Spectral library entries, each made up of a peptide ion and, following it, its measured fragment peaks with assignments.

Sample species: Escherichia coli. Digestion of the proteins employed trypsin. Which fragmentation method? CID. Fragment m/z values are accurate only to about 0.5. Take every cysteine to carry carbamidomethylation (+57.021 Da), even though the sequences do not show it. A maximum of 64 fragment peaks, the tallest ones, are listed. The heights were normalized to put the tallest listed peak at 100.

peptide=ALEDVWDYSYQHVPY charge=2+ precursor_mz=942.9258
447.13   20 (y7 2+)
528.19   14 (b5)
583.21   28
671.14   14
672.20   13
689.30   30
765.34   13
780.35   18
803.96   16 (b13 2+)
804.87   29
806.17   37 (y6)
807.20   21 (y6 isotope)
813.61   74
838.10   23
839.25   18
850.50   16
853.18   24
862.25   14
867.04   18
868.64   23
872.58   22
876.99   13
878.64   22
880.62   15
883.27   41
893.33   29 (y7)
897.95   17
899.22   34
900.54   26
902.54   18
906.14   25
907.05   23
911.31   21
912.56   17
915.49   15
920.33   16
921.36   18
922.50   19
923.34   13
924.44   30
925.16   100
926.43   14
933.51   41 (prec-H2O 2+)
985.26   31
986.38   19
992.29   21 (b8)
1031.36   15
1056.30   17 (y8)
1061.00   14
1071.33   15
1079.22   15 (b9)
1171.31   13 (y9)
1172.45   16
1178.71   16
1195.47   90
1196.46   58
1301.38   15
1302.32   18
1357.43   28 (y10)
1358.45   13 (y10 isotope)
1437.37   17
1438.52   27 (y11-H2O)
1606.48   92 (b13)
1607.45   40 (b13 isotope)
ID confidence: almost certain

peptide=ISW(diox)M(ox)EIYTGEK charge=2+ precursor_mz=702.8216
333.12   5 (y3)
434.13   10 (y4)
455.14   5
483.20   9
532.90   4
548.81   4
550.97   7
554.22   8
568.93   4
570.89   4
582.99   4
585.04   4
589.08   4
597.19   24 (y5)
598.16   4 (y5 isotope)
602.54   10
603.16   13 (y9 2+)
614.62   100
623.14   3
637.20   8
638.20   6
638.98   5
646.26   20 (y10 2+)
647.76   3
649.00   7
649.81   6
653.00   8
658.95   10
661.77   5
662.89   3
666.25   3
667.18   5 (a5)
670.58   18
671.29   10
672.32   4
677.11   4 (b5-H2O)
679.85   7
680.65   4
684.11   6
684.99   28
685.94   4
687.42   4
688.73   10
690.43   8
691.34   3
693.53   19 (prec-H2O 2+)
694.16   11
696.44   9
710.25   9 (y6)
716.31   5
765.97   7
803.30   6
808.16   5 (b6)
839.33   10 (y7)
840.34   4 (y7 isotope)
921.11   44
921.96   16
971.22   4 (b7)
986.31   11 (y8)
987.33   3 (y8 isotope)
1042.41   6
1204.30   6
1205.41   6
1291.37   7 (y10)
ID confidence: highly likely